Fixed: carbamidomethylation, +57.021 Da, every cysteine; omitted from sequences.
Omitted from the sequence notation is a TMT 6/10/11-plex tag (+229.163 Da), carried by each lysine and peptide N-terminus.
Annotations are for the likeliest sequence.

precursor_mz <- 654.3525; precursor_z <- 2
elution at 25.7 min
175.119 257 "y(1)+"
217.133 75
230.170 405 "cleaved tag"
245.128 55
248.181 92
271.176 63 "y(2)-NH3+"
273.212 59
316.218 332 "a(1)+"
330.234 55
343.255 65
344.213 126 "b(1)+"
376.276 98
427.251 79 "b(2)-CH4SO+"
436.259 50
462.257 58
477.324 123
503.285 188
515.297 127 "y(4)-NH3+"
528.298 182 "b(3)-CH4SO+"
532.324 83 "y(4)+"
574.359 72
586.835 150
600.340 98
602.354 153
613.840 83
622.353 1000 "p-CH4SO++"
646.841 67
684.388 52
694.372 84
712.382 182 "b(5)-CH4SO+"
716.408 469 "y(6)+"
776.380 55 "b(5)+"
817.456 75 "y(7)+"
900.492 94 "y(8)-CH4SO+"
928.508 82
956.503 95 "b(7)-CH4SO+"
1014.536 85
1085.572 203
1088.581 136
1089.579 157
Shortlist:
#1 NM(ox)TPSPFLR | very strong
Modified residues: oxidation on M2
Error: -0.2 ppm
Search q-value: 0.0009
Protein: Small ribosomal subunit protein mS25 (Mrps25, Q4QR80)
Taxon: Rattus norvegicus
Precursor neutral mass: 1306.690 Da

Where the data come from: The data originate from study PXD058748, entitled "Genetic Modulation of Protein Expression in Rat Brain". Sample source (organism): Rattus norvegicus. Experimental condition: material: whole brain. Digest: trypsin. Spectra were acquired by HCD fragmentation; the instrument was Orbitrap Fusion.